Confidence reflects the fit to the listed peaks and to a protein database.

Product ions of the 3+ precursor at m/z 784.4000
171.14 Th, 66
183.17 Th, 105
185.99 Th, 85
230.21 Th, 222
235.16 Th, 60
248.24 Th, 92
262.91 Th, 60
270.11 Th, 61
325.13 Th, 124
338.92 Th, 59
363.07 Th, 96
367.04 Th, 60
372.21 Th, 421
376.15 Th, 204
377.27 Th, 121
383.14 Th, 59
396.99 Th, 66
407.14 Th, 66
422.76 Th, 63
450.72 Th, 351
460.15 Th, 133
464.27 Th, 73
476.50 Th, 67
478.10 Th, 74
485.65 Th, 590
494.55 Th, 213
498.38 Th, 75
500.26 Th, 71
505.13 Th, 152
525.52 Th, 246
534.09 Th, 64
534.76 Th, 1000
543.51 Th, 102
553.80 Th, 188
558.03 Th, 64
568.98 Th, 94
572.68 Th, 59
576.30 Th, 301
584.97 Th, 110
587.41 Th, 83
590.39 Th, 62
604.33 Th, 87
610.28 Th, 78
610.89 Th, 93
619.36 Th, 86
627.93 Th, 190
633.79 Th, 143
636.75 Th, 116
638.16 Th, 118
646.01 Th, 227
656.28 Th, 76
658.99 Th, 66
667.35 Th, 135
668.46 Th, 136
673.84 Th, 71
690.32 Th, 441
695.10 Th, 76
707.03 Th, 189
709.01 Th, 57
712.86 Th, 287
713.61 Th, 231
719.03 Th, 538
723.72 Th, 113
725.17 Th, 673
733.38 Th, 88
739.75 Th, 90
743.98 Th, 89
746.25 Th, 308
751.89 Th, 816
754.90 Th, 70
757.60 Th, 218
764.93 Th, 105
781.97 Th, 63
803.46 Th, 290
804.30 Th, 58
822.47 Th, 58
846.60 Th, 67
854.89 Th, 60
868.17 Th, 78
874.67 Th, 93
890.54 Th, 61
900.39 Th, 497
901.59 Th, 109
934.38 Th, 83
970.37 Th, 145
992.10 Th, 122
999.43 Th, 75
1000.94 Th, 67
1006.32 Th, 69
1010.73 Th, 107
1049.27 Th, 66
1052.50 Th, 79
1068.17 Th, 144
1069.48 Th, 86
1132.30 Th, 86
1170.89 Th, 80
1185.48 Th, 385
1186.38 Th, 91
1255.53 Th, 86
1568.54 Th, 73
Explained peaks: 376.15: y1, 505.13: y2, 576.30: y3, 690.32: y4, 803.46: y5, 900.39: y6, 450.72: y6^2+, 494.55: y7^2+, 1185.48: y9, 587.41: b1, 999.43: b5, 500.26: b5^2+, 627.93: y10-H3PO4^2+, 707.03: y12-H3PO4^2+, 372.21: b3-H3PO4^2+, 422.76: b4-H3PO4^2+, 534.76: b6-H3PO4^2+, 633.79: b8-H3PO4^2+, 673.84: b8-H2O^2+, 822.47: b11-H2O^2+, 751.89: precursor-H3PO4^3+, 804.30: y5 iso1, 1186.38: y9 iso1
Candidate: (+229.16)-K(+229.16)SS(+79.97)TGS(+79.97)PTSPLNAEK(+229.16) (prob. 60%) / (+229.16)-K(+229.16)S(+79.97)STGS(+79.97)PTSPLNAEK(+229.16) (prob. 30%)
The doubt is over which residue is modified.
From protein: Myosin light chain kinase, smooth muscle (MYLK, Q15746); Residues: 1771-1785; Protein's organism: Homo sapiens; Measured neutral mass: 2350.178 Da

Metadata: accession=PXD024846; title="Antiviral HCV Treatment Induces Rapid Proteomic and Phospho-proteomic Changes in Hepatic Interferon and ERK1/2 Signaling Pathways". Biological source: Homo sapiens. Sample conditions: material: liver biopsy; clinical group: chronic hepatitis C virus infection; treatment: before and after direct-acting antiviral therapy mixed in TMT plex. Data were collected on Orbitrap Fusion. Fragment tolerance: 0.5 m/z.